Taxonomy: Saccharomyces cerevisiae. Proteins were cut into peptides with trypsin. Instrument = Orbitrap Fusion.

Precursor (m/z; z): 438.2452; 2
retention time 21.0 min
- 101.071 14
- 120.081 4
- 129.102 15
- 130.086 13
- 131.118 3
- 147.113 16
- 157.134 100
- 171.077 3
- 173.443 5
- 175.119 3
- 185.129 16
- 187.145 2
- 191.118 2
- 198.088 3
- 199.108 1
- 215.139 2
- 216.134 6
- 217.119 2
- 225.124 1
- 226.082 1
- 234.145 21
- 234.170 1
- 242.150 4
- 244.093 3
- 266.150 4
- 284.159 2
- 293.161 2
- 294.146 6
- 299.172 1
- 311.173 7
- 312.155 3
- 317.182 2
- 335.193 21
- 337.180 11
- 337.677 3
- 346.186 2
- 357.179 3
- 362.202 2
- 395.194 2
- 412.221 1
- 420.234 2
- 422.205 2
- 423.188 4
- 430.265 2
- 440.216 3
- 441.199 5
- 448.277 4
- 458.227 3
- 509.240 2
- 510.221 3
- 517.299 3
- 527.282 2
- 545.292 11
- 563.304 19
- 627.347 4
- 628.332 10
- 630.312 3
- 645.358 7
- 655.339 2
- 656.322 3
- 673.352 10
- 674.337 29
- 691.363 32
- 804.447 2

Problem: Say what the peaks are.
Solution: 147.113 is y1 +K; 234.145 is y2 +S; 335.193 is y3 +T; 448.277 is y4 +L; 563.304 is y5 +S[Formyl]; 691.363 is y6 +Q; 346.186 is y6 2+; 804.447 is y7 +L; 185.129 is b2 +AL; 129.102 is y1-H2O; 130.086 is y1-NH3; 216.134 is y2-H2O; 217.119 is y2-NH3; 317.182 is y3-H2O; 430.265 is y4-H2O; 545.292 is y5-H2O; 673.352 is y6-H2O; 674.337 is y6-NH3; 337.180 is y6-H2O 2+; 157.134 is a2; 187.145 is int LT-CO; 215.139 is int LT; 226.082 is int QS[Formyl]-H2O; 242.150 is int LQ; 244.093 is int QS[Formyl]; 357.179 is int LQS[Formyl]; 458.227 is int QS[Formyl]LT; 101.071 is imm. Q

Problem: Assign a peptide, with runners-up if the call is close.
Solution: ALQS[Formyl]LTSK, strong

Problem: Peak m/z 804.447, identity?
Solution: m/z 804.447, ion y7, the last 7 residues (LQSLTSK), charge 1+.

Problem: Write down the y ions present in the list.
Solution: y1, y2, y3, y4, y5, y6 and y7.

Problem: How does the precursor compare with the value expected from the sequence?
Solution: The m/z should be 438.2453 in theory, so the error is -0.2 ppm.

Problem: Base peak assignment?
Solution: The ion a2 accounts for m/z 157.134: the first 2 residues (AL), charge 1+, minus CO.